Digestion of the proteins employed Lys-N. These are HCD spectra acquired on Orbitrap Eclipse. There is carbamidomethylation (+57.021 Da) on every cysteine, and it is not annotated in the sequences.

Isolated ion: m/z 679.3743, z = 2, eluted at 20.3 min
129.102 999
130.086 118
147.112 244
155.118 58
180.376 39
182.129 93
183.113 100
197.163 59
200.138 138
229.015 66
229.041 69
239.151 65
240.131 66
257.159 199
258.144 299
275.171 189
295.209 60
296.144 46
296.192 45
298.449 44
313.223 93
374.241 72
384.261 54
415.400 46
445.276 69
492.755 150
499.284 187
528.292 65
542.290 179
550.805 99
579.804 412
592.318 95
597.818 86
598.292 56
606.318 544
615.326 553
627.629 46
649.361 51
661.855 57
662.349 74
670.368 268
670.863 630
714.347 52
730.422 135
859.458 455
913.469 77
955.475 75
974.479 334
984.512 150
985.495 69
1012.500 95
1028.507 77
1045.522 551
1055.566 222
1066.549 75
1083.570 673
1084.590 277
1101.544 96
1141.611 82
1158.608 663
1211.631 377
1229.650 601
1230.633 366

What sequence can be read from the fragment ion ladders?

Precursor m/z = 679.3743, charge = 2+, neutral mass = 1356.734 Da.

y-ion series, C-terminus onward, starting at 19.018 (water plus a proton):
y1 147.112: +128.094 = K
y2 275.171: +128.059 = Q
y3 374.241: +99.070 = V
y4 445.276: +71.035 = A
y6 730.422: +285.146 = a gap consistent with E + R, or V + W
y7 859.458: +129.036 = E
y8 974.479: +115.021 = D
y9 1045.522: +71.043 = A
y10 1158.608: +113.086 = L/I
y11 1229.650: +71.042 = A
Spacing between the final y ion and MH+: 128.09 = K

From the N-terminus, the b series, with one proton (1.007) as its origin:
b2 200.138: +199.131 = a gap consistent with A + K
b3 313.223: +113.085 = L/I
b4 384.261: +71.038 = A
b5 499.284: +115.023 = D
b? 913.469: +414.185 = residues not identified by this step
b? 984.512: +71.043 = A
b? 1083.570: +99.058 = V
b? 1211.631: +128.061 = Q
From the last b ion to the whole peptide (MH+ - H2O): 128.10 = K

So far the sequence reads KALADE(285.146 Da)AVQK, with masses in place of the unread parts. Read L as L or I.

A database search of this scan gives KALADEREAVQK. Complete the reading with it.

285.146: RE, 285.144 by calculation
Peptide mass: 1356.736 Da (calculated).

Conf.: 99%
Annotated peaks: 129.102 = y1-H2O, 130.086 = y1-NH3, 147.112 = y1, 182.129 = b2-H2O, 183.113 = b2-NH3, 200.138 = b2, 257.159 = y2-H2O, 258.144 = y2-NH3, 275.171 = y2, 295.209 = b3-H2O, 296.192 = b3-NH3, 313.223 = b3, 374.241 = y3, 384.261 = b4, 445.276 = y4, 492.755 = b9^2, 499.284 = b5, 542.290 = b10^2, 579.804 = y10^2, 606.318 = b11^2, 615.326 = y11^2, 670.368 = p-H2O^2, 670.863 = p-NH3^2, 730.422 = y6, 859.458 = y7, 913.469 = b8, 974.479 = y8, 984.512 = b9, 1028.507 = y9-NH3, 1045.522 = y9, 1066.549 = b10-NH3, 1083.570 = b10, 1158.608 = y10, 1211.631 = b11, 1229.650 = y11